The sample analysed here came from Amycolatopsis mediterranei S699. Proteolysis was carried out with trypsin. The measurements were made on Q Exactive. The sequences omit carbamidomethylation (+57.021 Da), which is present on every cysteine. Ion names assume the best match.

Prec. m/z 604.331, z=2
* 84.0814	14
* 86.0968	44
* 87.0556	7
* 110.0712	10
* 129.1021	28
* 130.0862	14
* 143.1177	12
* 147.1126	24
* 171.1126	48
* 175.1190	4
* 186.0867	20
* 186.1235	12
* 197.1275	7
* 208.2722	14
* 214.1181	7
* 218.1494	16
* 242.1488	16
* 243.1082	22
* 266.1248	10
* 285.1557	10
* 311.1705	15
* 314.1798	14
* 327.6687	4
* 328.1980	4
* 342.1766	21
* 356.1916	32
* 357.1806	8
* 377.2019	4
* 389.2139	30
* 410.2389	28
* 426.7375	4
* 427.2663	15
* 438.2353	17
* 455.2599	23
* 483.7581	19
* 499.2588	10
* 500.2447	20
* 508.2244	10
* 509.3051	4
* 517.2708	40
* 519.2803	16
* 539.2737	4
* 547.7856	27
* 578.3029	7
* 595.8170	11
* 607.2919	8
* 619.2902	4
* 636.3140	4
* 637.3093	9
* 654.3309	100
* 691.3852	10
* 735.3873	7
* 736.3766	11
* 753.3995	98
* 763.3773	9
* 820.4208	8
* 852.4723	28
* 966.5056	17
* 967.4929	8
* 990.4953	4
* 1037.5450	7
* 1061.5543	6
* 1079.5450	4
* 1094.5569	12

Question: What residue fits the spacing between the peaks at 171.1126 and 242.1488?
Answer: The separation is 71.0362, consistent with alanine (A) at residue mass 71.0371.

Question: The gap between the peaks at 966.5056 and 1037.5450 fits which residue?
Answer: It works out to 71.0394, which fits alanine (A) (residue mass 71.0371).

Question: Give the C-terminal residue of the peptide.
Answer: Lysine (K)

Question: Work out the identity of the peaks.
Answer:
84.0814 immonium K-NH3
86.0968 immonium L/I
87.0556 immonium N
110.0712 immonium H
129.1021 y(1)-H2O
130.0862 y(1)-NH3
143.1177 a(2)
147.1126 y(1)
171.1126 b(2)
186.0867 internal-AN
186.1235 internal-NV-CO
214.1181 internal-NV
218.1494 y(2)
242.1488 b(3)
243.1082 internal-GAN
266.1248 internal-HQ
285.1557 internal-ANV
314.1798 y(3)-H2O
327.6687 y(6)^2+
328.1980 a(4)
342.1766 internal-GANV
356.1916 b(4)
377.2019 y(7)^2+
389.2139 y(4)
426.7375 y(8)^2+
427.2663 a(5)
438.2353 b(5)-NH3
455.2599 b(5)
483.7581 y(9)^2+
500.2447 y(5)-NH3
517.2708 y(5)
519.2803 y(10)^2+
539.2737 y(11)-NH3^2+
547.7856 y(11)^2+
595.8170 precursor-NH3^2+
637.3093 y(6)-NH3
654.3309 y(6)
691.3852 b(7)
736.3766 y(7)-NH3
753.3995 y(7)
852.4723 y(8)
966.5056 y(9)
1037.5450 y(10)
1061.5543 b(11)
1094.5569 y(11)

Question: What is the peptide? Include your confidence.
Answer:
1. LGANVVHQGNAK [99%]